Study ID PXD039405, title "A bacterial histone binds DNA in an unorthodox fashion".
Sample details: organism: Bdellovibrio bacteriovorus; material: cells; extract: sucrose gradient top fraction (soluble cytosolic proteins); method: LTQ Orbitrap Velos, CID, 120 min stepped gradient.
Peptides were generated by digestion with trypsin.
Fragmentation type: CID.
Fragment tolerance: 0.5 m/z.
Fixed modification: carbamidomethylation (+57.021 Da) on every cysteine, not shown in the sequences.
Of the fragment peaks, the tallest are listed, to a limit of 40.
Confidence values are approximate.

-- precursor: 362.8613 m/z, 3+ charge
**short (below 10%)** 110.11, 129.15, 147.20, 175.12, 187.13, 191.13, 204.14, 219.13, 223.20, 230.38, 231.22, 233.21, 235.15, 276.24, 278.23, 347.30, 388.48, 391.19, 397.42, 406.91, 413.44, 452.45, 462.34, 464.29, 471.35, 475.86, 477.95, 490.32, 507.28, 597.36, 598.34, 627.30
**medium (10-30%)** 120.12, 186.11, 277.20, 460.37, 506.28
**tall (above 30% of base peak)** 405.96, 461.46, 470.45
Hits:
1. FENVHLATR | very high
PTMs: none; Monoisotopic mass: 1085.5618 Da; Error: +0.3 ppm; Cleavages seen: 8 of 8; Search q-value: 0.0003; Neutral mass: 1085.562 Da; Stretches of unproven order: none
Identified fragments: 175.12 is y1; 276.24 is y2; 347.30 is y3; 460.37 is y4; 597.36 is y5; 405.96 is y7++; 470.45 is y8++; 277.20 is b2; 391.19 is b3; 490.32 is b4; 627.30 is b5; 461.46 is y8-H2O++; 397.42 is b7-H2O++ or y7-NH3++; 110.11 is immonium H; 120.12 is immonium F; 598.34 is y5 isotope